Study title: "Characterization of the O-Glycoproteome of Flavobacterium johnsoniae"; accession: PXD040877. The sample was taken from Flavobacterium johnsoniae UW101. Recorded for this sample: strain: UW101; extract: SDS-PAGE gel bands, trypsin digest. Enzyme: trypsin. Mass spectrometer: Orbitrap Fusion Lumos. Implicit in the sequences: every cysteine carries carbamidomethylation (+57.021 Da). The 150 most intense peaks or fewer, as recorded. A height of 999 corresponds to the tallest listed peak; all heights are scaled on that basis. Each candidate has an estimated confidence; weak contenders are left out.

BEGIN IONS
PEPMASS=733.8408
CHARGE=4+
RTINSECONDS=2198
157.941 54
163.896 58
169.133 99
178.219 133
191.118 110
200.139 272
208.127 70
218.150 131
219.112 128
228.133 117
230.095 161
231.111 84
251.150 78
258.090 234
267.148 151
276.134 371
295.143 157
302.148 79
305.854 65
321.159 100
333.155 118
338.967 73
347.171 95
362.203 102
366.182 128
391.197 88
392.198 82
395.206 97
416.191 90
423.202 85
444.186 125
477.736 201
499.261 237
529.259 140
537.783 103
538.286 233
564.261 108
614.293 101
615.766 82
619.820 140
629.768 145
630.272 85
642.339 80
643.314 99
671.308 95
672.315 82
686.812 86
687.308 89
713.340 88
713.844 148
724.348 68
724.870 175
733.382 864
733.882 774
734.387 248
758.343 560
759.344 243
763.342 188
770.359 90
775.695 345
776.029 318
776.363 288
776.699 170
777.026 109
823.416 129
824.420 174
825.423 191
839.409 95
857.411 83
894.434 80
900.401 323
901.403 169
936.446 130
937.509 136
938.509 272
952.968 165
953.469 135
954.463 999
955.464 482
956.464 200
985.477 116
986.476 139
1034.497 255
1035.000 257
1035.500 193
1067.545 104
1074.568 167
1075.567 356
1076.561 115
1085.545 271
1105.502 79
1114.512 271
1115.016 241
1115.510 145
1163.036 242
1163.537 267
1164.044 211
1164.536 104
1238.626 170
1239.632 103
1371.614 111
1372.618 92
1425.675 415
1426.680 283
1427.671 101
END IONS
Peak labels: 362.203 -> y3 | 499.261 -> y4 | 614.293 -> y5 | 671.308 -> y6 | 758.343 -> y7 | 857.411 -> y8 | 954.463 -> y9 | 477.736 -> y9(2+) | 1067.545 -> y10 | 1425.675 -> y13 | 713.340 -> y13(2+) | 952.968 -> y17(2+) | 1034.497 -> y18(2+) | 1114.512 -> y19(2+) | 1163.036 -> y20(2+) | 775.695 -> y20(3+) | 276.134 -> b3 | 423.202 -> b4 | 900.401 -> b24(3+) | 936.446 -> y9-18 | 1105.502 -> y19-18(2+) | 395.206 -> a4 | 191.118 -> int(AF-28) | 219.112 -> int(AF) | 230.095 -> int(PC-28) | 251.150 -> int(IH) | 258.090 -> int(PC) | 267.148 -> int(FF-28) | 295.143 -> int(FF) | 333.155 -> int(FAN) | 366.182 -> int(AFF) | 763.342 -> int(PCYTQI) | 672.315 -> y6 isotope | 713.844 -> y13(2+) isotope | 759.344 -> y7 isotope | 776.029 -> y20(3+) isotope | 776.363 -> y20(3+) 2nd isotope | 776.699 -> y20(3+) 3rd isotope | 953.469 -> y17(2+) isotope | 955.464 -> y9 isotope | 956.464 -> y9 2nd isotope | 1035.000 -> y18(2+) isotope | 1035.500 -> y18(2+) 2nd isotope | 1115.016 -> y19(2+) isotope | 1115.510 -> y19(2+) 2nd isotope | 1163.537 -> y20(2+) isotope | 1164.044 -> y20(2+) 2nd isotope | 1164.536 -> y20(2+) 3rd isotope | 1426.680 -> y13 isotope | 1427.671 -> y13 2nd isotope
Putative peptide: GAFFANPCYTQIHPTCIPVSGDHQSK
Match probability: 99%
Alternative assignments: n/a
Modified residues: only the fixed ones
Theoretical neutral mass: 2931.3432 Da
Explained intensity: 56%
Bonds covered: 16 of 25
Protein match: succinate dehydrogenase (Fjoh_0676, A5FM52)
Location: 254-279
Protein's organism: Flavobacterium johnsoniae
Measured neutral mass: 2931.334 Da
Order taken from the database: G1-F3, A5-N6, T10-H13, P14-C16, S25-K26